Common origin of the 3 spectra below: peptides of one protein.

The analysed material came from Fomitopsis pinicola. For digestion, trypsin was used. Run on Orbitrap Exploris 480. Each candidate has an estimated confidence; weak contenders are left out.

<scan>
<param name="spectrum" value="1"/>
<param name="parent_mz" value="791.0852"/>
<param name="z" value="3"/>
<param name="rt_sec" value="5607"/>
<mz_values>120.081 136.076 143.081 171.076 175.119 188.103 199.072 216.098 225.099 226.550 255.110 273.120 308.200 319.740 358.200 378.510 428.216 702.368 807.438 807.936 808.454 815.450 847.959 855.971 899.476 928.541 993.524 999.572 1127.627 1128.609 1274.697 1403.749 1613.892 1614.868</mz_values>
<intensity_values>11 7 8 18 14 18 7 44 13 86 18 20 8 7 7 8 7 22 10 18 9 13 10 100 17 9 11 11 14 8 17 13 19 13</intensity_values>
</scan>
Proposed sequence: NTGLSTSPPLEFQALLHNYIR
Est. probability: 99%
Ions assigned: 120.081 (immonium F) | 136.076 (immonium Y) | 175.119 (y1) | 188.103 (a2) | 199.072 (b2-NH3) | 216.098 (b2) | 255.110 (b3-H2O) | 273.120 (b3) | 308.200 (internal PPL) | 702.368 (y5) | 807.438 (y13²⁺) | 807.936 (y13²⁺ 13C) | 815.450 (y6) | 855.971 (y14²⁺) | 899.476 (y15²⁺) | 928.541 (y7) | 993.524 (y17²⁺) | 999.572 (y8) | 1127.627 (y9) | 1274.697 (y10) | 1403.749 (y11) | 1613.892 (y13)

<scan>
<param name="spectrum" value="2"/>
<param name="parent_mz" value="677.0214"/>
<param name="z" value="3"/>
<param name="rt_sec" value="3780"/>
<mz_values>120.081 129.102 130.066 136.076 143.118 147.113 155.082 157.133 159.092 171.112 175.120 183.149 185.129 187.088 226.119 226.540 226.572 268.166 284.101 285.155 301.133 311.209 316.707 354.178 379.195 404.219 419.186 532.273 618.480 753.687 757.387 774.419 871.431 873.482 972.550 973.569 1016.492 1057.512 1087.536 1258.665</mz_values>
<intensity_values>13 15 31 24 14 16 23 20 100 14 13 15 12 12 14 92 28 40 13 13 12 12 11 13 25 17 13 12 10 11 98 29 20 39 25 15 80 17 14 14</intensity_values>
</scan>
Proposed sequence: AVNFKDVVVWNPQQEGAK
Est. probability: 99%
Ions assigned: 120.081 (immonium F) | 129.102 (y1-H2O) | 143.118 (a2) | 147.113 (y1) | 159.092 (immonium W) | 171.112 (b2) | 226.119 (internal PQ) | 285.155 (b3) | 354.178 (internal PQQ) | 379.195 (y7²⁺) | 404.219 (y4) | 532.273 (y5) | 757.387 (y7) | 774.419 (b7) | 871.431 (y8) | 873.482 (b8) | 972.550 (b9) | 1057.512 (y9)

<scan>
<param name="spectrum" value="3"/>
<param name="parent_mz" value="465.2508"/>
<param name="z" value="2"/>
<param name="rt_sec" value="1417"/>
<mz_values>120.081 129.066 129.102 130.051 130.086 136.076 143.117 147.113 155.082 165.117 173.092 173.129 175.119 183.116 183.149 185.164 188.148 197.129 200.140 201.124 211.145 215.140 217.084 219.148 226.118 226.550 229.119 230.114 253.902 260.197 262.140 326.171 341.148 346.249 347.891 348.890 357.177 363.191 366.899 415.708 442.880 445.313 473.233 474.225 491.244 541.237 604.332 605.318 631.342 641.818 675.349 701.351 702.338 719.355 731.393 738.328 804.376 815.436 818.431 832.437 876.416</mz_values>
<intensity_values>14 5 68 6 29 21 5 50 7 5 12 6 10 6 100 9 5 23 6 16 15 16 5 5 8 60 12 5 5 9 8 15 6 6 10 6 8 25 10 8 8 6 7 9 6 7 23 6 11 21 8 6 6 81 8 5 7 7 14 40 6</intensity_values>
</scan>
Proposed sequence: PIDLQTDK
Est. probability: 99%
Ions assigned: 129.102 (y1-H2O) | 130.086 (y1-NH3) | 147.113 (y1) | 183.149 (a2) | 201.124 (internal ID-CO) | 211.145 (b2) | 217.084 (internal TD) | 229.119 (internal ID) | 230.114 (internal QT) | 262.140 (y2) | 326.171 (b3) | 357.177 (internal DLQ) | 363.191 (y3) | 473.233 (y4-H2O) | 474.225 (y4-NH3) | 491.244 (y4) | 604.332 (y5) | 701.351 (y6-H2O) | 702.338 (y6-NH3) | 719.355 (y6) | 832.437 (y7)

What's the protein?
Glucose-6-phosphate 1-epimerase (FOMPIDRAFT_1157441, S8EGT8, Fomitopsis schrenkii).

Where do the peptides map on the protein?
PIDLQTDK (2-9), NTGLSTSPPLEFQALLHNYIR (147-167), AVNFKDVVVWNPQQEGAK (233-250).

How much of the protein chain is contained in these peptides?
16%, that is 47 of 292 residues.